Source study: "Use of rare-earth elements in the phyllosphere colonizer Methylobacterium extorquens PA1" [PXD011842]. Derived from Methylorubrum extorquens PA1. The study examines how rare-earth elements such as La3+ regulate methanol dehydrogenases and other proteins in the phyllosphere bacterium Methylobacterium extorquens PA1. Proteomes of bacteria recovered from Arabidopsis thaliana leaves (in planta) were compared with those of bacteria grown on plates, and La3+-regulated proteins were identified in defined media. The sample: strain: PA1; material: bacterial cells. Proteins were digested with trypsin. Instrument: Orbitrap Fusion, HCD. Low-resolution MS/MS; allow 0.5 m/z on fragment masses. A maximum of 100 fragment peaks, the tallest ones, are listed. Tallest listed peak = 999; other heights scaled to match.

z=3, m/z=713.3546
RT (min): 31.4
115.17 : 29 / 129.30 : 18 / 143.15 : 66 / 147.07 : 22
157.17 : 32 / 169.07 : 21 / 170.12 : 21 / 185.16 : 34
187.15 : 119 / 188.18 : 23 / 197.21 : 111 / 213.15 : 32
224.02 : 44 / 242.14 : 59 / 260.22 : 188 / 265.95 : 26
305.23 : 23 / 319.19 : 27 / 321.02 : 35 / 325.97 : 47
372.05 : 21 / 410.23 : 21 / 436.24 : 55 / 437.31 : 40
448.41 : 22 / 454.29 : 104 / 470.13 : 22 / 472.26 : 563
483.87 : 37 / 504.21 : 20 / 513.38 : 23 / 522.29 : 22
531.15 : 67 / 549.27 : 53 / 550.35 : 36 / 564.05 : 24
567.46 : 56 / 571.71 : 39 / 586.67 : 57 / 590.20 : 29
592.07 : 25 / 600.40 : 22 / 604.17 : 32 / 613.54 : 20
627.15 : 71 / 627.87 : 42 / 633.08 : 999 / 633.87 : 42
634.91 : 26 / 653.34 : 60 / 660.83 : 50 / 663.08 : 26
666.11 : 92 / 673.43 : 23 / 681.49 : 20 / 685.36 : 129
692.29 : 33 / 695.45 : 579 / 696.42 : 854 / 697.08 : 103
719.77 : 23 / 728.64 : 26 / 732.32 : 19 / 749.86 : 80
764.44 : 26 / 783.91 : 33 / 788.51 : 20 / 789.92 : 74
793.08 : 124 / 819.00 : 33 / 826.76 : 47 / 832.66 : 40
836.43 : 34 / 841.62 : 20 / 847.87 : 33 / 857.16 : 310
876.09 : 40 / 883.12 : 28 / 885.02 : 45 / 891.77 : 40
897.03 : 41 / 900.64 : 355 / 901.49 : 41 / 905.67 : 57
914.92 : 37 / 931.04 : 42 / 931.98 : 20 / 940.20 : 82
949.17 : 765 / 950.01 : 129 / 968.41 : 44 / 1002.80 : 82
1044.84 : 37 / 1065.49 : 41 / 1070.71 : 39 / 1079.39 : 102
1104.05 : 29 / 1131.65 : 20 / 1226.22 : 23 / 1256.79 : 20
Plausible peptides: {"AAVPSGASTGAHEAVELRDGDK": "almost certain, 99%"}
Chemical formula: C88H144N28O34 | Calculated mass: 2137.0400 Da | Mass error: +0.9 ppm | Intensity explained: 38% | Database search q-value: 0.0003 | Source protein: Enolase (eno, A9W6G9) | Location: 35-56 | Residues whose order the peaks leave open: G6-A7, T9-H12, A14-L17, R18-D19, G20-D21
Interpreted peaks:
y(1)+: 147.07
y(3)+: 319.19
y(5)+: 590.20
y(9)+: 1002.80
y(10)+: 1131.65
y(14)++: 749.86
y(15)++: 793.08
y(17)++: 857.16
y(18)++: 900.64
y(19)++: 949.17
y(19)+++: 633.08
y(20)+++: 666.11
b(2)+: 143.15
b(3)+: 242.14
y(6)-H2O+: 685.36
y(19)-H2O++: 940.20
a(2)+: 115.17